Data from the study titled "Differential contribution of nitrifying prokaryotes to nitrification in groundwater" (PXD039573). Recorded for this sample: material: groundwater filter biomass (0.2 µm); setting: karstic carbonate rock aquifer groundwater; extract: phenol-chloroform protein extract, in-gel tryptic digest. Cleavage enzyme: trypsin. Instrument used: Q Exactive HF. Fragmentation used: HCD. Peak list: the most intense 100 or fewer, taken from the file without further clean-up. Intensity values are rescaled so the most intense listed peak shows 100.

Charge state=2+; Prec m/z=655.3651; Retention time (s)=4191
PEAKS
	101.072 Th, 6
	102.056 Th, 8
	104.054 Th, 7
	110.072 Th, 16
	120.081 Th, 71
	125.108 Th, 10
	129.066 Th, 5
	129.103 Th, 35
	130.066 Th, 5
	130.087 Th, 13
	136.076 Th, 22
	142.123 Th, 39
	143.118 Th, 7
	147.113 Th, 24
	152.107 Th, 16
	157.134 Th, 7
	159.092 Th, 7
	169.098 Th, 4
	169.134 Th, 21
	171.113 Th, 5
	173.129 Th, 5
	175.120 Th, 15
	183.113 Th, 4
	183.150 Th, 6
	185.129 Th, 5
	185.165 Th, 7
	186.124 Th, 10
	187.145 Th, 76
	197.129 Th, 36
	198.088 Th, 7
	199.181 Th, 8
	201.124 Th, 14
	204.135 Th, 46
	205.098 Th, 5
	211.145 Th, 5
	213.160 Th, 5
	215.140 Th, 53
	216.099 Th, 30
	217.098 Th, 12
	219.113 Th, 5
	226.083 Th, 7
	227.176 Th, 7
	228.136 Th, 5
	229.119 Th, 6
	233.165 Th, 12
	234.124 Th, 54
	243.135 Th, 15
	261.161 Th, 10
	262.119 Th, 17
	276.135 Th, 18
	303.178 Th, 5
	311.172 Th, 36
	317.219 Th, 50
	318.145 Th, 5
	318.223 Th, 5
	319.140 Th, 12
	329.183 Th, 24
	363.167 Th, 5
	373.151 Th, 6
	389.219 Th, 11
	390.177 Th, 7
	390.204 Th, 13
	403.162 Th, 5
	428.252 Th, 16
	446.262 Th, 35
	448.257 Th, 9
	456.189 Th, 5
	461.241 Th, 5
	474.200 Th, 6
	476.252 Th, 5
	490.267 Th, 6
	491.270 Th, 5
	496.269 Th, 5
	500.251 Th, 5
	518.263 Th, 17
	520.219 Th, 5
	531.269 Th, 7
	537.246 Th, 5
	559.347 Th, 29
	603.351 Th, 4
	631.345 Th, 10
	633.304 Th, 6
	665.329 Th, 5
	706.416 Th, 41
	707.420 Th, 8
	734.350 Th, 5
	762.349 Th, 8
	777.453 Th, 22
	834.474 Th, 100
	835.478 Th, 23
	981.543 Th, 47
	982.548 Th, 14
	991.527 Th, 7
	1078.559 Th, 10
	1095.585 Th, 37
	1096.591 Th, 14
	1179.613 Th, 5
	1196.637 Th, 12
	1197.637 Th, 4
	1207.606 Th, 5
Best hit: LTNFGAFLELGK
Estimated confidence: 0.99
Mods: none; Formula: C62H96N14O17; Theoretical neutral mass: 1308.7078 Da; Error: +6.0 ppm; Explained intensity: 75%; Bonds covered: 11 of 11; Precursor neutral mass: 1308.716 Da
Labelled peaks: int(GA-CO) = 101.072; immonium E = 102.056; immonium F = 120.081; int(GA) = 129.066; y1-H2O = 129.103; y1-NH3 = 130.087; int(LG-CO) = 143.118; y1 = 147.113; int(LG) = 171.113; y2-H2O = 186.124; a2 = 187.145; b2-H2O = 197.129; int(TN-H2O) = 198.088; y2 = 204.135; int(FG) = 205.098; b2 = 215.140; int(TN) = 216.099; int(AF) = 219.113; int(FL-CO) = 233.165; int(NF-CO) = 234.124; int(LE) = 243.135; int(FL) = 261.161; int(NF) = 262.119; int(FGA) = 276.135; b3-H2O = 311.172; y3 = 317.219; y3+i = 318.223; int(NFG) = 319.140; b3 = 329.183; int(TNF) = 363.167; int(GAFL) = 389.219; int(NFGA) = 390.177; int(FLE) = 390.204; y4-H2O = 428.252; y4 = 446.262; a4 = 448.257; int(AFLE) = 461.241; b4 = 476.252; y5 = 559.347; y6 = 706.416; y6+i = 707.420; b7-NH3 = 734.350; y7 = 777.453; y8 = 834.474; y8+i = 835.478; y9 = 981.543; y9+i = 982.548; y10-NH3 = 1078.559; y10 = 1095.585; y10+i = 1096.591; y11-NH3 = 1179.613; y11 = 1196.637; y11+i = 1197.637